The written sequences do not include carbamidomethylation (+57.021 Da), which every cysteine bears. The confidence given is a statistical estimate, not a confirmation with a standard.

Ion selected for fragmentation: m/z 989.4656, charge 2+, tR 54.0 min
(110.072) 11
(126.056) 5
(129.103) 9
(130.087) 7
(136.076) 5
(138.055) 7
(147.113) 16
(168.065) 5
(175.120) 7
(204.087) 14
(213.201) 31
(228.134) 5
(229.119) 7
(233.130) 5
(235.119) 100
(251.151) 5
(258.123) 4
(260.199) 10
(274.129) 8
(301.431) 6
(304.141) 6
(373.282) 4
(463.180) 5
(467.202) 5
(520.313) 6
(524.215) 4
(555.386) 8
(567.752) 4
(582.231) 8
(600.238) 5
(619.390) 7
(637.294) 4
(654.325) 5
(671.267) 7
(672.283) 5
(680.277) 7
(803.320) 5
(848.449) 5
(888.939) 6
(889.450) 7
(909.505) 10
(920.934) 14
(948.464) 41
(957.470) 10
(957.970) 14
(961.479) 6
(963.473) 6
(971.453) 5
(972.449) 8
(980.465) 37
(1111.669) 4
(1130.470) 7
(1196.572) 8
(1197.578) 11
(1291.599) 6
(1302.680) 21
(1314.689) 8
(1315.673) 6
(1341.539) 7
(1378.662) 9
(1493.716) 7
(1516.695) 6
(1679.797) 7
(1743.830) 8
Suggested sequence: HPSYN[Deamidated]SNTLDNDVM[Oxidation]LIK
Estimated confidence: highly likely, 95%
Lower-ranked matches: none close
Chemical formula: C84H132N22O31S; Calculated mass: 1976.9150 Da; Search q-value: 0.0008; Order not fixed by the main ion series: S3-Y4, S6-L9, N11-D12
Peak assignments:
(110.072) 11 (immonium H)
(126.056) 5 (unknown)
(129.103) 9 (y1-H2O)
(130.087) 7 (y1-NH3)
(136.076) 5 (immonium Y)
(138.055) 7 (unknown)
(147.113) 16 (y1)
(168.065) 5 (unknown)
(175.120) 7 (unknown)
(204.087) 14 (unknown)
(213.201) 31 (unknown)
(228.134) 5 (unknown)
(229.119) 7 (internal LD)
(233.130) 5 (unknown)
(235.119) 100 (b2)
(251.151) 5 (unknown)
(258.123) 4 (unknown)
(260.199) 10 (y2)
(274.129) 8 (unknown)
(301.431) 6 (unknown)
(304.141) 6 (b3-H2O)
(373.282) 4 (y3)
(463.180) 5 (internal PSYN[Deamidated])
(467.202) 5 (b4-H2O)
(520.313) 6 (y4)
(524.215) 4 (unknown)
(555.386) 8 (y5-CH4SO)
(567.752) 4 (unknown)
(582.231) 8 (b5-H2O)
(600.238) 5 (b5)
(619.390) 7 (y5)
(637.294) 4 (unknown)
(654.325) 5 (unknown)
(671.267) 7 (b12-H2O 2+)
(672.283) 5 (unknown)
(680.277) 7 (b12 2+)
(803.320) 5 (b14 2+)
(848.449) 5 (y7)
(888.939) 6 (y16-CH4SO 2+)
(889.450) 7 (unknown)
(909.505) 10 (unknown)
(920.934) 14 (y16 2+)
(948.464) 41 (unknown)
(957.470) 10 (precursor-CH4SO 2+)
(957.970) 14 (precursor-CH4SO 2+ M+1)
(961.479) 6 (unknown)
(963.473) 6 (y8)
(971.453) 5 (unknown)
(972.449) 8 (unknown)
(980.465) 37 (precursor-H2O 2+)
(1111.669) 4 (unknown)
(1130.470) 7 (b10)
(1196.572) 8 (unknown)
(1197.578) 11 (unknown)
(1291.599) 6 (unknown)
(1302.680) 21 (unknown)
(1314.689) 8 (y12-CH4SO)
(1315.673) 6 (unknown)
(1341.539) 7 (b12-H2O)
(1378.662) 9 (y12)
(1493.716) 7 (y13)
(1516.695) 6 (unknown)
(1679.797) 7 (unknown)
(1743.830) 8 (y15)

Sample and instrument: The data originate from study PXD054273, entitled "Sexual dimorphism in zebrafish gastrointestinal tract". organism=Danio rerio. Protease used: trypsin. MS2 spectra: HCD, acquired on Q Exactive HF.